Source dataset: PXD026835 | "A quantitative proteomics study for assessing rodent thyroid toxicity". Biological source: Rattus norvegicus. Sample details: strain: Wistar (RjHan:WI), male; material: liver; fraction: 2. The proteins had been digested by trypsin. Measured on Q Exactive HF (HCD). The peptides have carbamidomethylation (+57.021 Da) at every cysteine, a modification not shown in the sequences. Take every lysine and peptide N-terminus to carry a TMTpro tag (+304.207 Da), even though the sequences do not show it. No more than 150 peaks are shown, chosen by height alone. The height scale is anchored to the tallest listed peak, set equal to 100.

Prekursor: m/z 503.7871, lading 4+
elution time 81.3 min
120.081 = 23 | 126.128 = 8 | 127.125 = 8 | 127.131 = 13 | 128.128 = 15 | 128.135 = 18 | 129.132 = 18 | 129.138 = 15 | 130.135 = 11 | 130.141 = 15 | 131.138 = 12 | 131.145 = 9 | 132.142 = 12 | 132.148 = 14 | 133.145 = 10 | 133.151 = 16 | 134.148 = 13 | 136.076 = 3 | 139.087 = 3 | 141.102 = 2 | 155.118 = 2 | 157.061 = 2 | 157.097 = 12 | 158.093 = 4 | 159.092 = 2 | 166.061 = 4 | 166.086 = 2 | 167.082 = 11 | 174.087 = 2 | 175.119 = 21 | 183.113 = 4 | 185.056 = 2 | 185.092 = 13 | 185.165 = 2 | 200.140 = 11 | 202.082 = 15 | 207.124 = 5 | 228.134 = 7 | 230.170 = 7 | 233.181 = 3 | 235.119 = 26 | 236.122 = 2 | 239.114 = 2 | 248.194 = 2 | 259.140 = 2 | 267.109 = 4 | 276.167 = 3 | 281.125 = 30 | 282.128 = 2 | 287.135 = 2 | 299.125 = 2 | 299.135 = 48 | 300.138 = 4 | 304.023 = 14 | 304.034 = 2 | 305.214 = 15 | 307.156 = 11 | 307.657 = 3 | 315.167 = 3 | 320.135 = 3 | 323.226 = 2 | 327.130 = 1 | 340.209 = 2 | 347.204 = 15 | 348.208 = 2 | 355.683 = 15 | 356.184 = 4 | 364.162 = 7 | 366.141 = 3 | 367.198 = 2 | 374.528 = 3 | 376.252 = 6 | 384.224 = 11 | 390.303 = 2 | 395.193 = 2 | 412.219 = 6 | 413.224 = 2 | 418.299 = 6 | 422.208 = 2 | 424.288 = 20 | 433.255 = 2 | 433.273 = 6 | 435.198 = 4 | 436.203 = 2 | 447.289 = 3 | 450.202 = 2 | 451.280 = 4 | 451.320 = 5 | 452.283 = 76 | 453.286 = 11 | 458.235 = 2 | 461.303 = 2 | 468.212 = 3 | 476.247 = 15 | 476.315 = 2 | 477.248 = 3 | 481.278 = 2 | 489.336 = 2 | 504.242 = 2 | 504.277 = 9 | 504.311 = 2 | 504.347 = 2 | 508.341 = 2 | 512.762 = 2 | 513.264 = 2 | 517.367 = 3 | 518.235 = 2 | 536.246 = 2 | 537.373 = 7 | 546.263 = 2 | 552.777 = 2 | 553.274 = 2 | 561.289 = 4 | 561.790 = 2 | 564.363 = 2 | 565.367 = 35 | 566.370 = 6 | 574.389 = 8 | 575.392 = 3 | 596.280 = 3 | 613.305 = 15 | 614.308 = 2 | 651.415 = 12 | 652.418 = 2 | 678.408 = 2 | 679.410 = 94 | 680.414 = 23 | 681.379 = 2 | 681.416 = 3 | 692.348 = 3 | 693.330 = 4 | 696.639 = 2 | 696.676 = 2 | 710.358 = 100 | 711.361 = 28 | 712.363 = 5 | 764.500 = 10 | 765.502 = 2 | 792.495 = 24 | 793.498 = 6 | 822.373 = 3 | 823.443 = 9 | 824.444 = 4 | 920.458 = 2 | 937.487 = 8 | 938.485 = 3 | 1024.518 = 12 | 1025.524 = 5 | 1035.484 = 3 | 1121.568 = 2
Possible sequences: {"FINLVPSNLPHEATR": "almost certain"}
Mods: only the fixed ones
Elemental formula: C85[13C]7H147N23[15N]2O25
Calculated monoisotopic mass: 2011.1175 Da
Mass error: +0.9 ppm
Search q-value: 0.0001
Protein: Cytochrome P450 2E1 (Cyp2e1, P05182)
Location: 360-374
Protein's organism: Rattus norvegicus
Precursor neutral mass: 2011.119 Da
Residues whose order the peaks leave open: none
Annotated peaks: 175.119 y1 | 276.167 y2 | 347.204 y3 | 476.247 y4 | 613.305 y5 | 307.156 y5++ | 710.358 y6 | 355.683 y6++ | 823.443 y7 | 937.487 y8 | 1024.518 y9 | 512.762 y9++ | 1121.568 y10 | 561.289 y10++ | 374.528 y10+++ | 452.283 b1 | 565.367 b2 | 679.410 b3 | 792.495 b4 | 158.093 y1-NH3 | 259.140 y2-NH3 | 458.235 y4-H2O | 596.280 y5-NH3 | 692.348 y6-H2O | 693.330 y6-NH3 | 920.458 y8-NH3 | 552.777 y10-NH3++ | 424.288 a1 | 537.373 a2 | 651.415 a3 | 764.500 a4 | 157.097 internal PS-CO | 167.082 internal PS-H2O | 174.087 internal SN-CO | 185.092 internal PS | 200.140 internal IN-CO | 202.082 internal SN | 207.124 internal PH-CO | 228.134 internal IN | 235.119 internal PH | 239.114 internal HE-CO | 267.109 internal HE | 281.125 internal PSN-H2O | 299.135 internal PSN | 315.167 internal SNL | 364.162 internal PHE | 412.219 internal PSNL | 435.198 internal PHEA | 477.248 internal LPHE | 536.246 internal PHEAT | 120.081 imm F | 305.214 cleaved tag | 126.128 tag reporter | 127.125 tag reporter | 127.131 tag reporter | 128.128 tag reporter | 128.135 tag reporter | 129.132 tag reporter | 129.138 tag reporter | 130.135 tag reporter | 130.141 tag reporter | 131.138 tag reporter | 131.145 tag reporter | 132.142 tag reporter | 132.148 tag reporter | 133.145 tag reporter | 133.151 tag reporter | 134.148 tag reporter | 236.122 internal PH 13C | 282.128 internal PSN-H2O 13C | 300.138 internal PSN 13C | 307.657 y5++ 13C | 348.208 y3 13C | 356.184 y6++ 13C | 413.224 internal PSNL 13C | 436.203 internal PHEA 13C | 453.286 b1 13C | 513.264 y9++ 13C | 553.274 y10-NH3++ 13C | 561.790 y10++ 13C | 566.370 b2 13C | 614.308 y5 13C | 652.418 a3 13C | 680.414 b3 13C | 681.416 b3 13C2 | 711.361 y6 13C | 712.363 y6 13C2 | 765.502 a4 13C | 793.498 b4 13C | 824.444 y7 13C | 938.485 y8 13C | 1025.524 y9 13C